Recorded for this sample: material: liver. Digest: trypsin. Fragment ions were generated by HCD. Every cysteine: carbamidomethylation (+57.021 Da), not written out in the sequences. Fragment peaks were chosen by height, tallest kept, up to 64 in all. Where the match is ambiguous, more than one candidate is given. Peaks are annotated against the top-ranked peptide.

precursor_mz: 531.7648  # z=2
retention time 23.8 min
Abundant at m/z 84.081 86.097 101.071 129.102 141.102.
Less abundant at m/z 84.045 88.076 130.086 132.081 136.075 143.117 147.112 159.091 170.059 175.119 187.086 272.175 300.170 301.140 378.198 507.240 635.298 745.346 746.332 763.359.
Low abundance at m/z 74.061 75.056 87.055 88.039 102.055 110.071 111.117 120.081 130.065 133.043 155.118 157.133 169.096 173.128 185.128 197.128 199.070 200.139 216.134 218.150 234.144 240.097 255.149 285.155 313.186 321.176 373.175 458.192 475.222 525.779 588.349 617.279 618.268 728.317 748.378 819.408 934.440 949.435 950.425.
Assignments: 147.112 y1 +K, 234.144 y2 +S, 321.176 y3 +S, 378.198 y4 +G, 507.240 y5 +E, 635.298 y6 +Q, 763.359 y7 +Q, 949.435 y8 +W, 475.222 y8 2+, 300.170 b2 +LW, 129.102 y1-H2O, 130.086 y1-NH3, 216.134 y2-H2O, 618.268 y6-NH3, 745.346 y7-H2O, 746.332 y7-NH3, 373.175 y7-H2O 2+, 272.175 a2, 84.045 imm E-H2O, 84.081 imm K-NH3, 86.097 imm L/I, 101.071 imm Q, 102.055 imm E, 159.091 imm W
Assignment: LWQQEGSSK
Probability: 99%
Error: +0.8 ppm
Backbone bonds with an ion: 8 of 8
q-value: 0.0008
Neutral mass: 1061.515 Da
Stretches of unproven order: none